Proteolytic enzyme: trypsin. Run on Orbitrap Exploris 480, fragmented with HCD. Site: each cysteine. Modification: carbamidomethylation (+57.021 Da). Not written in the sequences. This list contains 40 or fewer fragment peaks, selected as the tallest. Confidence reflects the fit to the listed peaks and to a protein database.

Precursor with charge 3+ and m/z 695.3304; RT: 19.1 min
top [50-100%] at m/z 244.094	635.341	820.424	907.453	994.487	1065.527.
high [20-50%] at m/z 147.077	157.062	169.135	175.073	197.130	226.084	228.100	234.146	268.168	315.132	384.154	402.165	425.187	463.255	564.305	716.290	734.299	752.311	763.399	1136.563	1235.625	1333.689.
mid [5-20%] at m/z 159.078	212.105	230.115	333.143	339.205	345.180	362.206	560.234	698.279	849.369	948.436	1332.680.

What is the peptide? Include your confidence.
* SSSASSSSAPVAASSGQATTQSK (prob. 99%)

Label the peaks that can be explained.
147.077 -> a2 | 157.062 -> b2-H2O | 159.078 -> internal SA | 169.135 -> internal PV-CO | 175.073 -> b2 | 197.130 -> internal PV | 212.105 -> internal TQ-H2O | 230.115 -> internal TQ | 234.146 -> y2 | 244.094 -> b3-H2O | 268.168 -> internal APV | 315.132 -> b4-H2O | 333.143 -> b4 | 339.205 -> internal APVA | 345.180 -> y3-NH3 | 362.206 -> y3 | 402.165 -> b5-H2O | 463.255 -> y4 | 564.305 -> y5 | 635.341 -> y6 | 734.299 -> b9-H2O | 752.311 -> b9 | 763.399 -> y7 | 820.424 -> y8 | 849.369 -> b10 | 907.453 -> y9 | 948.436 -> b11 | 994.487 -> y10 | 1065.527 -> y11 | 1136.563 -> y12 | 1235.625 -> y13 | 1332.680 -> y14 | 1333.689 -> y14 isotope

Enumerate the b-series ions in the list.
b2, b4, b9, b10 and b11.

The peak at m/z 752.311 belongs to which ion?
m/z 752.311 = b9; the first 9 residues (SSSASSSSA), charge 1+.

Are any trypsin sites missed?
Missed sites: 0.